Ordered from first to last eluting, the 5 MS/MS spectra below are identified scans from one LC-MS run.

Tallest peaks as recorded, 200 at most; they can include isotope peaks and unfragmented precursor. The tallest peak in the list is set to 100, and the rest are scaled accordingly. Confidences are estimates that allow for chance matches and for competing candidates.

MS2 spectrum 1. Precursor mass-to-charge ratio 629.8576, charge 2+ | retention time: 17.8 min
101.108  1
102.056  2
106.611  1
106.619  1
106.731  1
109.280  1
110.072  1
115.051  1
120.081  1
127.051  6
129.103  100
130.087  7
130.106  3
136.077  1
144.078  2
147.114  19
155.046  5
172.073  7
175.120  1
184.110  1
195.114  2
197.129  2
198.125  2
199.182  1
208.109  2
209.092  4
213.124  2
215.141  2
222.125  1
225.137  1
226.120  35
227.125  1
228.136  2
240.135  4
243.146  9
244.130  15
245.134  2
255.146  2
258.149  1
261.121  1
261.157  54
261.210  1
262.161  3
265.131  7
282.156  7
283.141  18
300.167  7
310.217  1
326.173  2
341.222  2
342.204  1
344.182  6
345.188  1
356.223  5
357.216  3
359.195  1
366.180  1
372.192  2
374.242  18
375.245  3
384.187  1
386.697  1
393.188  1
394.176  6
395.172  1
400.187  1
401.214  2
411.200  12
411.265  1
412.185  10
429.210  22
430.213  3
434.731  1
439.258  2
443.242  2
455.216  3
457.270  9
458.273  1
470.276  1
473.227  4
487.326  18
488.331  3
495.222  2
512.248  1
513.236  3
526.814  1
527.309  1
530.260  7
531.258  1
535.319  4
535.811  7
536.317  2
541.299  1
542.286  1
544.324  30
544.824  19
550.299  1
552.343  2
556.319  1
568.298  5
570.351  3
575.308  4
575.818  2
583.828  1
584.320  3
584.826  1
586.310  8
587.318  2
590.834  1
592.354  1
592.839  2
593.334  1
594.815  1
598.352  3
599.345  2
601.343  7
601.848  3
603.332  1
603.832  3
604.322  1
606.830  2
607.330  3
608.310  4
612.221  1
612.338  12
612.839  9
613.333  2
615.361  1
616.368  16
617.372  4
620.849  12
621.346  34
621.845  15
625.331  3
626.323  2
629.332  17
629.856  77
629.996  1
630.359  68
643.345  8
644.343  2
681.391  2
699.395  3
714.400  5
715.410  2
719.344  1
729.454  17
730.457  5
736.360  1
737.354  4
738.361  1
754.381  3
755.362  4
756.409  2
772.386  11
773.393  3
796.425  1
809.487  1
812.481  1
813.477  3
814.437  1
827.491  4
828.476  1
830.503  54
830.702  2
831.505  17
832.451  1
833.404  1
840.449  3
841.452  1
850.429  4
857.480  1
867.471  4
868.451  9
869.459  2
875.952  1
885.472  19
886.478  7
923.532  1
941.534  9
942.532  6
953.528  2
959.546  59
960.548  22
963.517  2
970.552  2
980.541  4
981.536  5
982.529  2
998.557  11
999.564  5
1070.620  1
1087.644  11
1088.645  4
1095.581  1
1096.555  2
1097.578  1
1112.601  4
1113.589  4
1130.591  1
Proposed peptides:
* GNKETLELINK, probability 99%
Modified residues: none
Error: +6.2 ppm
Intensity explained: 78%
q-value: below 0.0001
Fragment ions: 101.11 immonium K; 102.06 immonium E; 129.10 y1-H2O; 130.09 y1-NH3; 130.11 y1-H2O 13C; 144.08 a2; 147.11 y1; 155.05 b2-NH3; 172.07 b2; 197.13 internal TL-H2O; 215.14 internal TL; 228.14 internal IN; 243.15 y2-H2O; 244.13 y2-NH3; 245.13 y2-NH3 13C; 261.16 y2; 262.16 y2 13C; 282.16 b3-H2O; 283.14 b3-NH3; 300.17 b3; 326.17 internal ETL-H2O; 341.22 internal LIN; 344.18 internal ETL; 345.19 internal ETL 13C; 356.22 y6-H2O^2; 357.22 y3-NH3; 359.20 internal KET; 372.19 internal NKE; 374.24 y3; 375.25 y3 13C; 386.70 b7^2; 401.21 a4; 411.20 b4-H2O; 412.19 b4-NH3; 429.21 b4; 430.21 b4 13C; 434.73 b8-NH3^2; 443.24 b8^2; 457.27 internal TLEL; 458.27 internal TLEL 13C; 473.23 internal ETLE; 487.33 y4; 488.33 y4 13C; 512.25 b5-H2O; 513.24 b5-NH3; 530.26 b5; 535.32 y9-H2O^2; 535.81 y9-NH3^2; 536.32 y9-NH3^2 13C; 544.32 y9^2; 544.82 y9^2 13C; 592.84 y10-NH3^2; 599.35 y5-NH3; 601.34 y10^2; 601.85 y10^2 13C; 616.37 y5; 617.37 y5 13C; 620.85 p-H2O^2; 621.35 p-NH3^2; 621.85 p-NH3^2 13C; 625.33 b6-H2O; 626.32 b6-NH3; 629.86 p^2; 630.36 p^2 13C; 643.35 b6; 644.34 b6 13C; 729.45 y6; 730.46 y6 13C; 754.38 b7-H2O; 755.36 b7-NH3; 772.39 b7; 773.39 b7 13C; 813.48 y7-NH3; 830.50 y7; 831.51 y7 13C; 857.48 a8; 868.45 b8-NH3; 869.46 b8-NH3 13C; 885.47 b8; 886.48 b8 13C; 941.53 y8-H2O; 942.53 y8-H2O 13C; 959.55 y8; 960.55 y8 13C; 980.54 b9-H2O; 981.54 b9-NH3; 998.56 b9; 999.56 b9 13C; 1070.62 y9-NH3; 1087.64 y9; 1088.65 y9 13C; 1095.58 b10-NH3; 1112.60 b10

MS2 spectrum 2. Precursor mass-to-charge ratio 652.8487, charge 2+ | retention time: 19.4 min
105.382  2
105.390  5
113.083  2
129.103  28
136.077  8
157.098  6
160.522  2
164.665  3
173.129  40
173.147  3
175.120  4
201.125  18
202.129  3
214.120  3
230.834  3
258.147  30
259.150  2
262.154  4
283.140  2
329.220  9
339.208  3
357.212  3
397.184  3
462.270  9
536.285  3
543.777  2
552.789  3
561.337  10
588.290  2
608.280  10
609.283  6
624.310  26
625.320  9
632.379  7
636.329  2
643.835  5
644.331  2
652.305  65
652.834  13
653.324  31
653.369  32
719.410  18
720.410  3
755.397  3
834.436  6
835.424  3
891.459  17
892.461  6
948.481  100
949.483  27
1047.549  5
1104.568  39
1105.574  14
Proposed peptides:
* SIGVGGDSAVTVSR, probability 99%
Modified residues: none
Error: +7.4 ppm
Intensity explained: 63%
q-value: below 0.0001
Fragment ions: 129.10 internal GV-CO; 157.10 internal GV; 173.13 a2; 175.12 y1; 201.13 b2; 202.13 b2 13C; 214.12 internal GVG; 258.15 b3; 259.15 b3 13C; 262.15 y2; 329.22 a4; 339.21 b4-H2O; 357.21 b4; 462.27 y4; 552.79 y12^2; 561.34 y5; 632.38 y6; 719.41 y7; 720.41 y7 13C; 834.44 y8; 891.46 y9; 892.46 y9 13C; 948.48 y10; 949.48 y10 13C; 1047.55 y11; 1104.57 y12; 1105.57 y12 13C

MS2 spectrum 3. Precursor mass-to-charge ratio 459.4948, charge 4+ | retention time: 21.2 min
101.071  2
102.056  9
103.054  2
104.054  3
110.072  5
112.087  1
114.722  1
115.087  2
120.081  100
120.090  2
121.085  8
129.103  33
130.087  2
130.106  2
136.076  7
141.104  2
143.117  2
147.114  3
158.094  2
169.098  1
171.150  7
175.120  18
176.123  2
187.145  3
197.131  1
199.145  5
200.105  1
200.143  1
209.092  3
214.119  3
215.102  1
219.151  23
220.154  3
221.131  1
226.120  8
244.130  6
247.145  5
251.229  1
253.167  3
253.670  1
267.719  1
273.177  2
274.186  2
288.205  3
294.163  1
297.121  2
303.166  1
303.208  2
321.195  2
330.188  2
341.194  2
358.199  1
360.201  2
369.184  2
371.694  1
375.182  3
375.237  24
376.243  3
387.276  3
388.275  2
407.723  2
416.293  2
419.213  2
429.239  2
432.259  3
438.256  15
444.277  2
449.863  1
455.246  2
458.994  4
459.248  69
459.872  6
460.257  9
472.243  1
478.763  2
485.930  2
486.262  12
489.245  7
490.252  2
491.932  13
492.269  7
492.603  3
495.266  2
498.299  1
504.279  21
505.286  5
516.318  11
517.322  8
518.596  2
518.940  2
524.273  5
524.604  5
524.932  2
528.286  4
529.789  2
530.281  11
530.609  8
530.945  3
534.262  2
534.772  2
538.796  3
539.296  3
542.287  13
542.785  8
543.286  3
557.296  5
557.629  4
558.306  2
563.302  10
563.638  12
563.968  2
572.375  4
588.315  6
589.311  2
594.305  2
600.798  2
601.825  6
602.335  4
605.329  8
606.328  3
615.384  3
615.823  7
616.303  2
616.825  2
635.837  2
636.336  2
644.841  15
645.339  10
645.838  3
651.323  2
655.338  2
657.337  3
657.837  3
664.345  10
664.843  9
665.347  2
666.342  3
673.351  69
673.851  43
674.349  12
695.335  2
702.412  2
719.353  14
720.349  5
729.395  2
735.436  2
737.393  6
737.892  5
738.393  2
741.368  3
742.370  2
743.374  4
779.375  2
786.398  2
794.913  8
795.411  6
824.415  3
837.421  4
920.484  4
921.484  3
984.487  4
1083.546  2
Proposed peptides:
* FVDKGPDRPAFTESLR, probability 99%
Modified residues: none
Error: +6.9 ppm
Intensity explained: 59%
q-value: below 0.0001
Fragment ions: 102.06 immonium E; 112.09 immonium R-NH3; 120.08 immonium F; 121.09 immonium F 13C; 141.10 internal PA-CO; 158.09 y1-NH3; 169.10 internal PA; 175.12 y1; 176.12 y1 13C; 215.10 internal VD; 219.15 a2; 220.15 a2 13C; 244.13 y4-NH3^2; 247.15 b2; 288.21 y2; 294.16 y5-H2O^2; 303.17 y5^2; 375.24 y3; 376.24 y3 13C; 455.25 p-NH3^4; 486.26 y4-H2O; 491.93 y13^3; 492.27 y13^3 13C; 492.60 y13^3 13C2; 504.28 y4; 505.29 y4 13C; 529.79 y9-H2O^2; 530.28 y14^3; 538.80 y9^2; 539.30 y9^2 13C; 542.29 b10^2; 542.79 b10^2 13C; 543.29 b10^2 13C2; 563.30 y15^3; 563.64 y15^3 13C; 563.97 y15^3 13C2; 605.33 y5; 606.33 y5 13C; 615.82 b11^2; 635.84 y11-H2O^2; 636.34 y11-NH3^2; 644.84 y11^2; 645.34 y11^2 13C; 645.84 y11^2 13C2; 657.34 b12-H2O^2; 657.84 b12-NH3^2; 664.35 y12-H2O^2; 664.84 y12-H2O^2 13C; 665.35 y12-H2O^2 13C2; 666.34 b12^2; 673.35 y12^2; 673.85 y12^2 13C; 674.35 y12^2 13C2; 737.39 y13^2; 737.89 y13^2 13C; 738.39 y13^2 13C2; 741.37 b7-H2O; 742.37 b7-H2O 13C; 786.40 y14-NH3^2; 794.91 y14^2; 795.41 y14^2 13C; 920.48 y8; 921.48 y8 13C; 1083.55 b10
Probably mixed in: KLGMQNSVELVR (3+), giving 387.28 y3; 516.32 y4; 558.31 b5; 615.38 y5

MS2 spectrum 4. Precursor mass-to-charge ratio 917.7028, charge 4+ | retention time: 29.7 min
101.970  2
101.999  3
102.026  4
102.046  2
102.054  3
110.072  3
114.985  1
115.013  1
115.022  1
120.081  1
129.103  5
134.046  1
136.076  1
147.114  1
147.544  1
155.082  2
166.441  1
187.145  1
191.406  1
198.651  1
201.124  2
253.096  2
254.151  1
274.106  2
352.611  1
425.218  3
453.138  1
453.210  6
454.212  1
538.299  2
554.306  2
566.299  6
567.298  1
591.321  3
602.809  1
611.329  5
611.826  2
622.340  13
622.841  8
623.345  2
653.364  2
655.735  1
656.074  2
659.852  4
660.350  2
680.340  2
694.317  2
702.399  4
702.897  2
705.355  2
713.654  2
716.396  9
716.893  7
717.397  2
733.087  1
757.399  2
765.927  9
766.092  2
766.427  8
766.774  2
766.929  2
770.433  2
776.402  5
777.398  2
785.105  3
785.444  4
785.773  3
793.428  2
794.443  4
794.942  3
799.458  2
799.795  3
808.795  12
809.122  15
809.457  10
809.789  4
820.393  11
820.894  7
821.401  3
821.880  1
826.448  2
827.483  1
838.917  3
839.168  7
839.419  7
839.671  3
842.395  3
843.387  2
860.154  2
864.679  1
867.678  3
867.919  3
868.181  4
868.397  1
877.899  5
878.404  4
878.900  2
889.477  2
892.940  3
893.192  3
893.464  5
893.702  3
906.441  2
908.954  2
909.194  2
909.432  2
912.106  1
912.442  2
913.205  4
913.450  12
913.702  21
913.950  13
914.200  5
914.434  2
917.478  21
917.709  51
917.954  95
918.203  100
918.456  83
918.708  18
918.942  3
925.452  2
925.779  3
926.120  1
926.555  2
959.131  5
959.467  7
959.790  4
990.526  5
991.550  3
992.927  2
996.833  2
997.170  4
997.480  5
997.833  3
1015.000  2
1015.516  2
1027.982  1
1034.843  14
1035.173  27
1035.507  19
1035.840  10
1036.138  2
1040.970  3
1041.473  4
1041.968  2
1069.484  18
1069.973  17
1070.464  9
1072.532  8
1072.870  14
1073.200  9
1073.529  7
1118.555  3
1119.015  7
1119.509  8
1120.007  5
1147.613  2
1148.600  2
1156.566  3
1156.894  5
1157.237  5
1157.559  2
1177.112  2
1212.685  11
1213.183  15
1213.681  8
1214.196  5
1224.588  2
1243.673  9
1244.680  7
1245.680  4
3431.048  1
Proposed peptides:
* VTDHINLTGRNPLVGPNDDGAGPRFPDMSQAYSR, probability 99%
Modified residues: none
Error: +6.1 ppm
Intensity explained: 68%
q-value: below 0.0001
Fragment ions: 110.07 immonium H; 120.08 immonium F; 136.08 immonium Y; 155.08 internal GP; 201.12 b2; 253.10 internal DH; 254.15 internal VGP; 425.22 y3; 453.21 b4; 454.21 b4 13C; 538.30 a5; 554.31 b10^2; 566.30 b5; 567.30 b5 13C; 602.81 b11-NH3^2; 611.33 b11^2; 611.83 b11^2 13C; 659.85 b12^2; 660.35 b12^2 13C; 680.34 b6; 694.32 y19^3; 716.40 b13^2; 716.89 b13^2 13C; 717.40 b13^2 13C2; 765.93 b14^2; 766.43 b14^2 13C; 766.93 b14^2 13C2; 776.40 b7-NH3; 785.44 b15-H2O^2; 793.43 b7; 794.44 b15^2; 794.94 b15^2 13C; 820.39 y15^2; 820.89 y15^2 13C; 821.40 y15^2 13C2; 838.92 y31^4; 839.17 y31^4 13C; 839.42 y31^4 13C2; 839.67 y31^4 13C3; 842.40 y7; 867.68 y32^4; 877.90 y16^2; 878.40 y16^2 13C; 878.90 y16^2 13C2; 892.94 y33^4; 893.19 y33^4 13C; 906.44 y25^3; 913.21 p-H2O^4; 913.45 p-NH3^4; 913.70 p-NH3^4 13C; 913.95 p-NH3^4 13C2; 914.20 p-NH3^4 13C3; 917.71 p^4; 917.95 p^4 13C; 918.20 p^4 13C2; 918.46 p^4 13C3; 925.45 y26^3; 925.78 y26^3 13C; 926.12 y26^3 13C2; 959.13 y27^3; 959.47 y27^3 13C; 996.83 y28^3; 997.17 y28^3 13C; 1015.52 b29^3; 1034.84 y29^3; 1035.17 y29^3 13C; 1035.51 y29^3 13C2; 1035.84 y29^3 13C3; 1040.97 y19^2; 1041.47 y19^2 13C; 1041.97 y19^2 13C2; 1069.48 y20^2; 1072.53 y30^3; 1072.87 y30^3 13C; 1073.20 y30^3 13C2; 1073.53 y30^3 13C3; 1119.02 y21^2; 1119.51 y21^2 13C; 1120.01 y21^2 13C2; 1156.57 y32^3; 1156.89 y32^3 13C; 1157.24 y32^3 13C2

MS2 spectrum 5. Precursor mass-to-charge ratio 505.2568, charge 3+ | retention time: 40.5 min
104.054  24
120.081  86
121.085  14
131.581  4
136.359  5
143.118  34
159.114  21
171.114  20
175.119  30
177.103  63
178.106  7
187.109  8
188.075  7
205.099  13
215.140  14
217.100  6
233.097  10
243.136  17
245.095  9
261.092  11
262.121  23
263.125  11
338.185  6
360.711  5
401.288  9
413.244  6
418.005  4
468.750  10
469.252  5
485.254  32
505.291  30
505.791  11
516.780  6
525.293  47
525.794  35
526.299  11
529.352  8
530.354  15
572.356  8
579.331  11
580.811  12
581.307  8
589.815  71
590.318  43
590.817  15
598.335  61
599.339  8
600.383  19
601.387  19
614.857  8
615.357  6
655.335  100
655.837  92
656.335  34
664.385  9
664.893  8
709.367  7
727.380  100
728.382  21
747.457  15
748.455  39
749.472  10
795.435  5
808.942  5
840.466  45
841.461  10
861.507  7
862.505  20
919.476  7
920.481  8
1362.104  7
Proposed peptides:
* GFMELSELFRER, probability 99%
Modified residues: none
Error: +6.0 ppm
Intensity explained: 52%
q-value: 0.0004
Fragment ions: 104.05 immonium M; 120.08 immonium F; 121.09 immonium F 13C; 175.12 y1; 177.10 a2; 178.11 a2 13C; 205.10 b2; 215.14 internal EL-CO; 233.10 internal ME-CO; 243.14 internal EL; 261.09 internal ME; 360.71 y5^2; 468.75 y7^2; 469.25 y7^2 13C; 516.78 y8-NH3^2; 525.29 y8^2; 525.79 y8^2 13C; 526.30 y8^2 13C2; 580.81 y9-H2O^2; 589.82 y9^2; 590.32 y9^2 13C; 590.82 y9^2 13C2; 655.34 y10^2; 655.84 y10^2 13C; 656.34 y10^2 13C2; 919.48 y7-NH3; 920.48 y7-NH3 13C
Probably mixed in: GLIELFYR (2+), giving 171.11 b2; 338.19 y2; 413.24 b4; 485.25 y3; 598.34 y4; 727.38 y5; 840.47 y6

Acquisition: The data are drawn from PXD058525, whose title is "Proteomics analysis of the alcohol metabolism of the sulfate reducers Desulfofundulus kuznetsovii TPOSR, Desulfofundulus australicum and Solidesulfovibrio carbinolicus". Sample conditions: material: cells; genotype: wild type; treatment: electron donor: methanol; dose: 20 mM; medium: sulfate basal medium with cobalt and vitamin B12; time: mid-exponential phase. The peptides result from digestion with trypsin. Run on Orbitrap Exploris 480, fragmented with HCD.